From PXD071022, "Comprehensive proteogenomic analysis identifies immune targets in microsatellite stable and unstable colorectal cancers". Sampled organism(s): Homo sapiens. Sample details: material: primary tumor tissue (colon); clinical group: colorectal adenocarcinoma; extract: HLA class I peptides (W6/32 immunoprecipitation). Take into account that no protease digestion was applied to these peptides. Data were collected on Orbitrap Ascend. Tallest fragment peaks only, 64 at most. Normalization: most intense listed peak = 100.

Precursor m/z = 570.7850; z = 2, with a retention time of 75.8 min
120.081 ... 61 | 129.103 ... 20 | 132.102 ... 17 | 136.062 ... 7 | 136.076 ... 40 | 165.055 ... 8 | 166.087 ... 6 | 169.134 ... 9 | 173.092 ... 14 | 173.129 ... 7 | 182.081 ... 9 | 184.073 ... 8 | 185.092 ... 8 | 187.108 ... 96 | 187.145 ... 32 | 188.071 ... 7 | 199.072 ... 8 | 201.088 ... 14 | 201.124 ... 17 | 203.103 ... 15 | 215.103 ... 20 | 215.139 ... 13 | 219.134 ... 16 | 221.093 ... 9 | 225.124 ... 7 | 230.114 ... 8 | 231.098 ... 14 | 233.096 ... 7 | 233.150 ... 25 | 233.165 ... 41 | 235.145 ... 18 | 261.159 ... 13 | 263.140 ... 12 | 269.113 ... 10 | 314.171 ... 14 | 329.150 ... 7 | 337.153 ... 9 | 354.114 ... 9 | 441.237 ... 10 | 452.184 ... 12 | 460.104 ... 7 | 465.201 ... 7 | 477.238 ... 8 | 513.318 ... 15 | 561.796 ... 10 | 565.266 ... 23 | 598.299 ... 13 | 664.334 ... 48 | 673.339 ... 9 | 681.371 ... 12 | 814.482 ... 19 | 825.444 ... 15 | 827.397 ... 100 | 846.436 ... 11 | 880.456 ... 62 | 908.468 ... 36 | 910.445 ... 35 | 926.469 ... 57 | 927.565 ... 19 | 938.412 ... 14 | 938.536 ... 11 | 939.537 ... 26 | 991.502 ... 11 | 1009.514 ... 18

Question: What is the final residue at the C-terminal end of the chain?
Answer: Lysine [K].

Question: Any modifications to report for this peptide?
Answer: None.

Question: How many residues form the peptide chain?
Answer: Residue count: 10.

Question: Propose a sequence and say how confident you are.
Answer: {"DVVYVIDSCK": "almost certain"}

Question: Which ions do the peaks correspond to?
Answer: y1-H2O at 129.103; immonium Y at 136.076; a2 at 187.108; b2 at 215.103; y2-NH3 at 233.096; b3 at 314.171; y3 at 337.153; y4 at 452.184; b4 at 477.238; y5 at 565.266; y6 at 664.334; y7 at 827.397; y8 at 926.469

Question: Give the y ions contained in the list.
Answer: y3, y4, y5, y6, y7 and y8.

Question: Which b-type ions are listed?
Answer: b2, b3 and b4.

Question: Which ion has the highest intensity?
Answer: The signal at m/z 827.397 is annotated y7: the last 7 residues (YVIDSCK), charge 1+.

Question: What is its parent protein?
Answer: ATP-dependent RNA helicase A (DHX9, Q08211), residues 724 to 733.